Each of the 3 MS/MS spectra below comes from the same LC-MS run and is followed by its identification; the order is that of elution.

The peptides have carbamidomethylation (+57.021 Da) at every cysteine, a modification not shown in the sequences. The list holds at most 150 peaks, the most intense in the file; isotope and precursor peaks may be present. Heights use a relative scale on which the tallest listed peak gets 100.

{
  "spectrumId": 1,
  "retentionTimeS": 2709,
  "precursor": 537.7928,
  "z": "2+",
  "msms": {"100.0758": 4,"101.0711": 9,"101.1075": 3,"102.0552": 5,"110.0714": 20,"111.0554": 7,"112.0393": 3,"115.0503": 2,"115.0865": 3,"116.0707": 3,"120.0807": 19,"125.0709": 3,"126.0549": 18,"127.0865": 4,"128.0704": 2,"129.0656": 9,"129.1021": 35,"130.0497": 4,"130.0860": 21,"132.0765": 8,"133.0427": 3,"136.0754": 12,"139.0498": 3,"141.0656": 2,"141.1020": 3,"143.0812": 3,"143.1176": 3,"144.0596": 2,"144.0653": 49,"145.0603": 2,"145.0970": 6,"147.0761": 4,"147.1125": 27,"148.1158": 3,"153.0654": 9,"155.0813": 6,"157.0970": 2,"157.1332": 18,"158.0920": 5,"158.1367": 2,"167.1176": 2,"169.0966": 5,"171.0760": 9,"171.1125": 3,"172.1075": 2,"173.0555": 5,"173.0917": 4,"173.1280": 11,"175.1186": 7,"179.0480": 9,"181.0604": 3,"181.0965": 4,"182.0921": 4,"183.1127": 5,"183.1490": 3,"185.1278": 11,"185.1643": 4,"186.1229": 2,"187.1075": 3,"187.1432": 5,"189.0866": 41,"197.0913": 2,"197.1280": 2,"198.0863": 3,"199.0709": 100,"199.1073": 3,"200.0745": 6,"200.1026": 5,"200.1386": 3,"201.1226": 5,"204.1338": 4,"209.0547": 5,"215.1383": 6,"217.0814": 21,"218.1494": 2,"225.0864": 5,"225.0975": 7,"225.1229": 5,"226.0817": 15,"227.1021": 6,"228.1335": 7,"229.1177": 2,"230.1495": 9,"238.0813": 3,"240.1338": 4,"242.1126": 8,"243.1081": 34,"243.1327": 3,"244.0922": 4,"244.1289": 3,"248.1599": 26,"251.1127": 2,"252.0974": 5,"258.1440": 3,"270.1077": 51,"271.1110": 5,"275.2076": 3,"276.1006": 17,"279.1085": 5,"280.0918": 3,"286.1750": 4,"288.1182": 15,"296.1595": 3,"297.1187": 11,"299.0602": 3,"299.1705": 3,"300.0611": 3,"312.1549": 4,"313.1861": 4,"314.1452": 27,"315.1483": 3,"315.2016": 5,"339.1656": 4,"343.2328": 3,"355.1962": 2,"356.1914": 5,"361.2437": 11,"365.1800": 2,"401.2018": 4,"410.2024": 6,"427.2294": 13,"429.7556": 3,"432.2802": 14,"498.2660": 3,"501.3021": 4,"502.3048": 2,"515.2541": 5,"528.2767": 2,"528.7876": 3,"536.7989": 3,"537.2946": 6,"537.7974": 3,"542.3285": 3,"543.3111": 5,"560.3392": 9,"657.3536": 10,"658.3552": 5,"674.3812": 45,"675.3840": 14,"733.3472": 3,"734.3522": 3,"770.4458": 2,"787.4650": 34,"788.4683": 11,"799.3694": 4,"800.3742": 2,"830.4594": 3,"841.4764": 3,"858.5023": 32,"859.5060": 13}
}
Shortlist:
1. DTALNQALTK	very high
PTMs: none | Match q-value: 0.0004 | Protein match: Bm3368, isoform a (Bm3368, A0A0J9XWM0) | Protein's organism: Brugia malayi | Precursor neutral mass: 1073.571 Da
Explained peaks:
| m/z | ion |
|---|---|
| 101.0711 | imm. Q |
| 101.1075 | imm. K |
| 129.1021 | y1-H2O |
| 130.0860 | y1-NH3 |
| 145.0970 | TA-CO internal |
| 147.1125 | y1 |
| 148.1158 | y1 isotope |
| 155.0813 | TA-H2O internal |
| 157.1332 | AL-CO internal |
| 158.1367 | AL-CO internal isotope |
| 172.1075 | QA-CO internal |
| 173.0917 | TA internal |
| 185.1278 | AL internal |
| 187.1432 | LT-CO internal |
| 189.0866 | a2 |
| 197.1280 | LT-H2O internal |
| 199.0709 | b2-H2O |
| 200.0745 | b2-H2O isotope |
| 200.1026 | QA internal |
| 200.1386 | LN-CO internal |
| 215.1383 | LT internal |
| 217.0814 | b2 |
| 228.1335 | LN internal |
| 230.1495 | y2-H2O |
| 243.1081 | NQ internal |
| 248.1599 | y2 |
| 270.1077 | b3-H2O |
| 271.1110 | b3-H2O isotope |
| 286.1750 | TAL internal |
| 288.1182 | b3 |
| 299.1705 | ALN internal |
| 313.1861 | QAL internal |
| 314.1452 | NQA internal |
| 315.1483 | NQA internal isotope |
| 343.2328 | y3-H2O |
| 356.1914 | LNQ internal |
| 361.2437 | y3 |
| 401.2018 | b4 |
| 427.2294 | ALNQ internal |
| 429.7556 | y8^2+ |
| 432.2802 | y4 |
| 528.7876 | precursor-H2O^2+ |
| 542.3285 | y5-H2O |
| 543.3111 | y5-NH3 |
| 560.3392 | y5 |
| 657.3536 | y6-NH3 |
| 658.3552 | y6-NH3 isotope |
| 674.3812 | y6 |
| 675.3840 | y6 isotope |
| 770.4458 | y7-NH3 |
| 787.4650 | y7 |
| 788.4683 | y7 isotope |
| 841.4764 | y8-NH3 |
| 858.5023 | y8 |
| 859.5060 | y8 isotope |

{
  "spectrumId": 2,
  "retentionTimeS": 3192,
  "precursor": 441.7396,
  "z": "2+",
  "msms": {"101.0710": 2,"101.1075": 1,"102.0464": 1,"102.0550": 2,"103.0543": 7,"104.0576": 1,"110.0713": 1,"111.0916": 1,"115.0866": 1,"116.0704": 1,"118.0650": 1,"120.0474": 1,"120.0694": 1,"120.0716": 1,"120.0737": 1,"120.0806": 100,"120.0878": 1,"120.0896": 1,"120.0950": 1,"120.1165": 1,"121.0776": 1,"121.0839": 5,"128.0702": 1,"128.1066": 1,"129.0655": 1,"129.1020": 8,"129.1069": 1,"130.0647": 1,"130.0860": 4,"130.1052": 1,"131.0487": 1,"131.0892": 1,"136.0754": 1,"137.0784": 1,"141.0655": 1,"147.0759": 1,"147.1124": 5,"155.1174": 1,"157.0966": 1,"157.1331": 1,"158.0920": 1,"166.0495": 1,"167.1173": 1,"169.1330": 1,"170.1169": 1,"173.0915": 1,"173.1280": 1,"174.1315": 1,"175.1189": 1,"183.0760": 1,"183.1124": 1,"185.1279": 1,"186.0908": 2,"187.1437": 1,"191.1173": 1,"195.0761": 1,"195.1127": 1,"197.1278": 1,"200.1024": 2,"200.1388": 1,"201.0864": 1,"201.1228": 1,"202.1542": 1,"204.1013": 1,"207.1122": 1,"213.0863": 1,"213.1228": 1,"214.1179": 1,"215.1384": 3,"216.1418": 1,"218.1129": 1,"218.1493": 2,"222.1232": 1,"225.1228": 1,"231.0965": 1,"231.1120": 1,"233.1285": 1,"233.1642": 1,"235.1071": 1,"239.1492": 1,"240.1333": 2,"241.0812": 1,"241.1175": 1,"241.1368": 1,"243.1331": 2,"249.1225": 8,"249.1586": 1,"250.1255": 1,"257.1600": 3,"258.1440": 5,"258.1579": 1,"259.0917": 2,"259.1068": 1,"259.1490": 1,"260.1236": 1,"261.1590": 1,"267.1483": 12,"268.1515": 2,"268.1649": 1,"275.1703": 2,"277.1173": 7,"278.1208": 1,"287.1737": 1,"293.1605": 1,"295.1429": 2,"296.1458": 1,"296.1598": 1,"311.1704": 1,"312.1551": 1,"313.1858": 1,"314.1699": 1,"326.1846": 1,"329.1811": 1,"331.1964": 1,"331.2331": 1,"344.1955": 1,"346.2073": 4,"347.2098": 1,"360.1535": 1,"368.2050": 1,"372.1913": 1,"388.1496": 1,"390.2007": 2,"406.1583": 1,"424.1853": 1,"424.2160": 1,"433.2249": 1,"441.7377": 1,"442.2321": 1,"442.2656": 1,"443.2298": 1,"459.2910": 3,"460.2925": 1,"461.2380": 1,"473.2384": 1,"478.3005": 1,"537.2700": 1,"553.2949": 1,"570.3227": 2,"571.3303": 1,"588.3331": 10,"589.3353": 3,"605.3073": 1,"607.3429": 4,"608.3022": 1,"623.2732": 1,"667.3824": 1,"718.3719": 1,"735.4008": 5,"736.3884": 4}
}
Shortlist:
1. FFELAQK	very high
PTMs: none | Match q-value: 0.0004 | Protein match: BMA-HMG-1.2 (bma-hmg-1.2, A0A0J9Y0V3) | Protein's organism: Brugia malayi | Precursor neutral mass: 881.465 Da
Explained peaks:
| m/z | ion |
|---|---|
| 101.0710 | imm. Q |
| 101.1075 | imm. K |
| 102.0550 | imm. E |
| 120.0806 | imm. F |
| 129.1020 | y1-H2O |
| 130.0860 | y1-NH3 |
| 131.0892 | y1-NH3 isotope |
| 147.1124 | y1 |
| 157.1331 | LA-CO internal |
| 185.1279 | LA internal |
| 200.1024 | AQ internal |
| 215.1384 | EL-CO internal |
| 216.1418 | EL-CO internal isotope |
| 225.1228 | EL-H2O internal |
| 243.1331 | EL internal |
| 249.1225 | FE-CO internal |
| 250.1255 | FE-CO internal isotope |
| 257.1600 | y2-H2O |
| 258.1440 | y2-NH3 |
| 259.1068 | FE-H2O internal |
| 267.1483 | a2 |
| 268.1515 | a2 isotope |
| 275.1703 | y2 |
| 277.1173 | FE internal |
| 278.1208 | FE internal isotope |
| 295.1429 | b2 |
| 296.1458 | b2 isotope |
| 296.1598 | ELA-H2O internal |
| 313.1858 | LAQ internal |
| 314.1699 | ELA internal |
| 329.1811 | y3-NH3 |
| 346.2073 | y3 |
| 347.2098 | y3 isotope |
| 368.2050 | y6^2+ |
| 372.1913 | FEL-H2O internal |
| 390.2007 | FEL internal |
| 424.1853 | b3 |
| 433.2249 | precursor-NH3^2+ |
| 441.7377 | precursor^2+ |
| 459.2910 | y4 |
| 460.2925 | y4 isotope |
| 461.2380 | FELA internal |
| 537.2700 | b4 |
| 570.3227 | y5-H2O |
| 571.3303 | y5-H2O isotope |
| 588.3331 | y5 |
| 589.3353 | y5 isotope |
| 608.3022 | b5 |
| 718.3719 | y6-NH3 |
| 735.4008 | y6 |

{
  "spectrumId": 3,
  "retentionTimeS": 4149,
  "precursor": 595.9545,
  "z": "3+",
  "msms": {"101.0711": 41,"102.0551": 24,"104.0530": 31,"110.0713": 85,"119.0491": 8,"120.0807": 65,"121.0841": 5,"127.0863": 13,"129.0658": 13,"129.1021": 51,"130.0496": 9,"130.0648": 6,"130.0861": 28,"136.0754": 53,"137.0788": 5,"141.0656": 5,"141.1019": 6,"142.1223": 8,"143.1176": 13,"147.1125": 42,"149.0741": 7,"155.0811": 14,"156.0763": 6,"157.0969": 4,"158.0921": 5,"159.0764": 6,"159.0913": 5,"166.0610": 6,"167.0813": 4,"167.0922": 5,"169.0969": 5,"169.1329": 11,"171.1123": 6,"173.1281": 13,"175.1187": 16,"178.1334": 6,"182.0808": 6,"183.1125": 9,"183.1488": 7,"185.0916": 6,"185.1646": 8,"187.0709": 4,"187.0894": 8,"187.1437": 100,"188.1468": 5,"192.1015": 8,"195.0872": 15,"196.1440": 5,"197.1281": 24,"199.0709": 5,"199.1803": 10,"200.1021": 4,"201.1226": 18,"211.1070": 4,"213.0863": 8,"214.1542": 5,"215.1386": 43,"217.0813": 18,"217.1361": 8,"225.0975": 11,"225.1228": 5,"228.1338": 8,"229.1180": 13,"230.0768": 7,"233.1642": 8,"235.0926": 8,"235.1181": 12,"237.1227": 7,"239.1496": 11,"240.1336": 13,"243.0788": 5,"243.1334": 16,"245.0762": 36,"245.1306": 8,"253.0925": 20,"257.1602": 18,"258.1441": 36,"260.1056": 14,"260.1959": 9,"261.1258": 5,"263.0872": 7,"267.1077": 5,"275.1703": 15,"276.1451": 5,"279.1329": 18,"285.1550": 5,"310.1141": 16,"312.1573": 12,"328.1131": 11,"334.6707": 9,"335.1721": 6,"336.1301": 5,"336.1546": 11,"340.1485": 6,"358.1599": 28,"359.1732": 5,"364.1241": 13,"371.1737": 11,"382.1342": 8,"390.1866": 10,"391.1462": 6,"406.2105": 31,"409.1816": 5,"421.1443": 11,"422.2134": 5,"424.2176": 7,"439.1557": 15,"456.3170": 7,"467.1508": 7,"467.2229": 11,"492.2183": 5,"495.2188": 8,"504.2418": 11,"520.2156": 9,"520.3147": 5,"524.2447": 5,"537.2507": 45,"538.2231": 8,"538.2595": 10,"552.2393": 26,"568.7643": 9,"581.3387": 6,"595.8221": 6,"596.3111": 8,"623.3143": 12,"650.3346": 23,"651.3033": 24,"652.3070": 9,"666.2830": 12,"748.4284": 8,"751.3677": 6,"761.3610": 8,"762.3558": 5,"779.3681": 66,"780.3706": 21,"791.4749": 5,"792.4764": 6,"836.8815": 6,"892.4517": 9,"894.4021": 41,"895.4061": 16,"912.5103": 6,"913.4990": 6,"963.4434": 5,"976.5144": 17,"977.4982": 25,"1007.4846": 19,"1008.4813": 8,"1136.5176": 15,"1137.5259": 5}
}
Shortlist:
1. IEDHGVQIDEIMMQK	very high
PTMs: none | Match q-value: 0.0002 | Protein match: Proline dehydrogenase (Bm1845, A0A0H5SCE5) | Protein's organism: Brugia malayi | Precursor neutral mass: 1784.842 Da
Explained peaks:
| m/z | ion |
|---|---|
| 101.0711 | imm. Q |
| 102.0551 | imm. E |
| 104.0530 | imm. M |
| 110.0713 | imm. H |
| 129.1021 | y1-H2O |
| 130.0861 | y1-NH3 |
| 147.1125 | y1 |
| 215.1386 | a2 |
| 225.1228 | b2-H2O |
| 243.1334 | b2 |
| 257.1602 | y2-H2O |
| 258.1441 | y2-NH3 |
| 275.1703 | y2 |
| 285.1550 | GVQ internal |
| 310.1141 | DHG internal |
| 340.1485 | b3-H2O |
| 358.1599 | b3 |
| 364.1241 | EDH-H2O internal |
| 382.1342 | EDH internal |
| 390.1866 | b7^2+ |
| 391.1462 | MMQ internal |
| 406.2105 | y3 |
| 409.1816 | DHGV internal |
| 422.2134 | HGVQ internal |
| 439.1557 | EDHG internal |
| 467.2229 | a4 |
| 495.2188 | b4 |
| 504.2418 | b9^2+ |
| 524.2447 | a5 |
| 537.2507 | y4 |
| 552.2393 | b5 |
| 568.7643 | b10^2+ |
| 623.3143 | a6 |
| 650.3346 | y5 |
| 651.3033 | b6 |
| 652.3070 | b6 isotope |
| 751.3677 | a7 |
| 761.3610 | b7-H2O |
| 779.3681 | b7 |
| 780.3706 | b7 isotope |
| 836.8815 | y14^2+ |
| 892.4517 | b8 |
| 894.4021 | y7 |
| 895.4061 | y7 isotope |
| 1007.4846 | b9 |
| 1008.4813 | b9 isotope |
| 1136.5176 | b10 |
| 1137.5259 | b10 isotope |

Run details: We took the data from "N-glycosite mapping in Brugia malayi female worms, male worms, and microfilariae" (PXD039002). Sample from Brugia malayi. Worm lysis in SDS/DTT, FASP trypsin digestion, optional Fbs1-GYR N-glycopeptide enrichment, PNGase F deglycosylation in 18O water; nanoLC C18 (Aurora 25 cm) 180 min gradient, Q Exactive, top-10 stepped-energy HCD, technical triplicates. Sample conditions: material: microfilariae; time: microfilariae; treatment: PNGase F deglycosylation in 18O water; extract: total tryptic peptides (no enrichment). Protein digestion was performed with trypsin. Tandem mass spectra were obtained on Q Exactive by means of HCD fragmentation.